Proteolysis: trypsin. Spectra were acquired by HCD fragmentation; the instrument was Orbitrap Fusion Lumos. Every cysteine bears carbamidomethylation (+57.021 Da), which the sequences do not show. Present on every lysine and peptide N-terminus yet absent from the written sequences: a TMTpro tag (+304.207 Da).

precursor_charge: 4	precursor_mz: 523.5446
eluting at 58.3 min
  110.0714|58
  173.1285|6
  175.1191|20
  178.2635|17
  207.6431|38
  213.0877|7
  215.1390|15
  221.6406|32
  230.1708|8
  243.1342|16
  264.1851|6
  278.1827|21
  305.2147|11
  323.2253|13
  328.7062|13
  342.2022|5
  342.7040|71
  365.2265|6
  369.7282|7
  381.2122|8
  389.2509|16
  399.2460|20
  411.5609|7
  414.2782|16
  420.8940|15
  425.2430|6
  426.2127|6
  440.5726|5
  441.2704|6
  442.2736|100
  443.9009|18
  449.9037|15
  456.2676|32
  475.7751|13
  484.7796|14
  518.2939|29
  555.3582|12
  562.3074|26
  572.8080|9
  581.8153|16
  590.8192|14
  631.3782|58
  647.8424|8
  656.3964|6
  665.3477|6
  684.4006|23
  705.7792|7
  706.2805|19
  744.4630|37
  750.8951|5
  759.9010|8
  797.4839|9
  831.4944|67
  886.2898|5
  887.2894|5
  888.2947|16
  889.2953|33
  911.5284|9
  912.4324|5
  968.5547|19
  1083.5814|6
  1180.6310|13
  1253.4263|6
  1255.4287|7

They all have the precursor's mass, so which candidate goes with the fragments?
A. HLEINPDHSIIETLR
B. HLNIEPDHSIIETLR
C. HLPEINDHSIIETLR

Option A.

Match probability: 0.99
Fragment matches: b1 at 442.2736, b3++ at 342.7040, y7 at 831.4944, imm(H) at 110.0714, y5 at 631.3782, y6 at 744.4630, b1++ at 221.6406, b5++ at 456.2676, y4 at 518.2939, b7++ at 562.3074, b3 at 684.4006, b2++ at 278.1827, y1 at 175.1191, b4++ at 399.2460, y8 at 968.5547, a1 at 414.2782, internal LE at 243.1342, y3 at 389.2509, y10-H2O++ at 581.8153, b8+++ at 420.8940, b9+++ at 449.9037, internal TL at 215.1390, y10++ at 590.8192, y8++ at 484.7796, y8-H2O++ at 475.7751, y10 at 1180.6310, b2 at 555.3582, tag ion at 305.2147, b5 at 911.5284, b4 at 797.4839, y13-H2O++ at 759.9010, y11++ at 647.8424, internal PD at 213.0877, b9-H2O++ at 665.3477, y9 at 1083.5814